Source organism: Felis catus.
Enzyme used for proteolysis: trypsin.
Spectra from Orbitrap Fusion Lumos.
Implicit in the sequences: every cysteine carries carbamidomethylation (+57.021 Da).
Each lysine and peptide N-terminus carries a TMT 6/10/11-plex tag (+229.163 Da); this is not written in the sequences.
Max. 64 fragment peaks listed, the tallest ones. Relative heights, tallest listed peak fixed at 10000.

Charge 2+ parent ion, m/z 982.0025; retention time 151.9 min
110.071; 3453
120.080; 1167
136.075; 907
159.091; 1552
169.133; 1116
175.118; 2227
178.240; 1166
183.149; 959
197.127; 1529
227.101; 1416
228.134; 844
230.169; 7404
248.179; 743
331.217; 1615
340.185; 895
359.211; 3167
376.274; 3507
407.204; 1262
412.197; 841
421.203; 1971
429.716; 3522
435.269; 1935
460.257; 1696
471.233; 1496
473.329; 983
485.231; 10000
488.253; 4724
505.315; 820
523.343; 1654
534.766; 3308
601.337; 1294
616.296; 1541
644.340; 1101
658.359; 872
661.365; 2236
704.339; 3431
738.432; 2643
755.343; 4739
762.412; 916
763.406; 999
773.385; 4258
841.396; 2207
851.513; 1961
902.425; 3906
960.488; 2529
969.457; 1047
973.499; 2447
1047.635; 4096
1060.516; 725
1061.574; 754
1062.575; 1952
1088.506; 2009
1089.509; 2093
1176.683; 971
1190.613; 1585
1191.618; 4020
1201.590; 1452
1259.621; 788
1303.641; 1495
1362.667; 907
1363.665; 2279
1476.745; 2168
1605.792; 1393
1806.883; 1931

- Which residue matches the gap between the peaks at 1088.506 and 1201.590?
  A residue mass of 113.084, that of leucine or isoleucine (L/I), matches the observed gap of 113.084.

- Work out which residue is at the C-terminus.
  R, arginine.

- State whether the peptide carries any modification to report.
  No modification to report.

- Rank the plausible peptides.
  EELGDEWLTPELFR
Confidence: very high
Alternatives: none in contention

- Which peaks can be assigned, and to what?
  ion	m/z
whole tag	230.169
b2	488.253
b5	773.385
b6	902.425
b1	359.211
y5	661.365
y1	175.118
b7 13C	1089.509
b7	1088.506
y3	435.269
a2	460.257
a1	331.217
y9	1190.613
immonium W	159.091
b8	1201.590
b3	601.337
immonium F	120.080
y5-NH3	644.340
y6	762.412
y11	1362.667
int. PEL	340.185
b4	658.359
y8	1061.574
a7	1060.516

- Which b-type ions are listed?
  b1, b2, b3, b4, b5, b6, b7 and b8.

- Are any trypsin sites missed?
  Count: 0.